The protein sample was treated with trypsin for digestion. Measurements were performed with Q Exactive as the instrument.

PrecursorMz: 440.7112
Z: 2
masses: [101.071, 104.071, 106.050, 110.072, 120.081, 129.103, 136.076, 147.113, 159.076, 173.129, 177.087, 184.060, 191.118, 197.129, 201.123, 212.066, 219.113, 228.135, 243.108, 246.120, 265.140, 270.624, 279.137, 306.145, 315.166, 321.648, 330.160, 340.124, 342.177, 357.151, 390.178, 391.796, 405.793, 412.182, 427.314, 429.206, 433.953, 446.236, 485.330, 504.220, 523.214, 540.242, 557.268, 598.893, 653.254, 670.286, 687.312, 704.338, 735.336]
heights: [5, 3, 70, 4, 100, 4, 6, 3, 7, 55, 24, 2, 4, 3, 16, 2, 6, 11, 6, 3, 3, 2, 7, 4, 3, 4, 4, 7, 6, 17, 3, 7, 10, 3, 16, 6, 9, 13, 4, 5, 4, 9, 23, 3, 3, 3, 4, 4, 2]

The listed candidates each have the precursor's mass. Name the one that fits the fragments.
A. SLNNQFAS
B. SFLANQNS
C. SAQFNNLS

A fits best.

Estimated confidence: 0.99
Peak annotations: 106.050 -> y1 +S; 177.087 -> y2 +A; 201.123 -> b2 +SL; 315.166 -> b3 +N; 429.206 -> b4 +N; 557.268 -> b5 +Q; 704.338 -> b6 +F; 159.076 -> y2-H2O; 306.145 -> y3-H2O; 412.182 -> b4-NH3; 540.242 -> b5-NH3; 687.312 -> b6-NH3; 173.129 -> a2; 191.118 -> internal FA-CO; 219.113 -> internal FA; 228.135 -> internal LN; 243.108 -> internal NQ; 342.177 -> internal LNN; 357.151 -> internal NNQ; 390.178 -> internal NQF; 504.220 -> internal NNQF; 101.071 -> imm(Q); 120.081 -> imm(F)